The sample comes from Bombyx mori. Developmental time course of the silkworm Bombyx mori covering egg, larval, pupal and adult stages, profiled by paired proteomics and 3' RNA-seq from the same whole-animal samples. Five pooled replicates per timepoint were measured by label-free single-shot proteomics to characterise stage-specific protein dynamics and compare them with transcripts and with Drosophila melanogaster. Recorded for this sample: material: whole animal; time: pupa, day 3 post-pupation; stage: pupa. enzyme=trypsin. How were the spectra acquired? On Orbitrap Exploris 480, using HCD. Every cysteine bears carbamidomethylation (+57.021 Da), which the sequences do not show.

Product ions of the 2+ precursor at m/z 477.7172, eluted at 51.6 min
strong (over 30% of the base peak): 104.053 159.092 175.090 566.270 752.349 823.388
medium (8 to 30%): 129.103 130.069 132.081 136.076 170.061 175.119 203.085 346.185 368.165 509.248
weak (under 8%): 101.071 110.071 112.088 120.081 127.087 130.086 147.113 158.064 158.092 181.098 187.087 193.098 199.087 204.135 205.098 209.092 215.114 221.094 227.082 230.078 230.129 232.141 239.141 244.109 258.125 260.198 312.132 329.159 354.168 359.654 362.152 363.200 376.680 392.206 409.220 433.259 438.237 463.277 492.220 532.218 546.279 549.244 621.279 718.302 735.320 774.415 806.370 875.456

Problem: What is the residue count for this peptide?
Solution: 8 amino acid residues.

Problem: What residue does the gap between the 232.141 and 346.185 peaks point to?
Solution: That is a gap of 114.044, so it matches asparagine (N) (residue mass 114.043).

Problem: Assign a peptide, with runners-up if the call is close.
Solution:
#1 MAWGYNGR: very high, 99%

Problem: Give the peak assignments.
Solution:
104.053  immonium M
112.088  immonium R-NH3
136.076  immonium Y
158.092  y1-NH3
159.092  immonium W
175.090  a2
175.119  y1
193.098  internal GY-CO
203.085  b2
215.114  y2-NH3
221.094  internal GY
230.129  internal AW-CO
232.141  y2
244.109  internal WG
258.125  internal AW
329.159  y3-NH3
346.185  y3
368.165  y6-NH3^2
376.680  y6^2
492.220  y4-NH3
509.248  y4
549.244  y5-NH3
566.270  y5
735.320  y6-NH3
752.349  y6
823.388  y7

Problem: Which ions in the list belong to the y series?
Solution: y1, y2, y3, y4, y5, y6 and y7.

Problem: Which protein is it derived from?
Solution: Low molecular mass lipoprotein 3 (LP3, Q00802), residues 234 to 241; it is shared, with other genes numbering 5.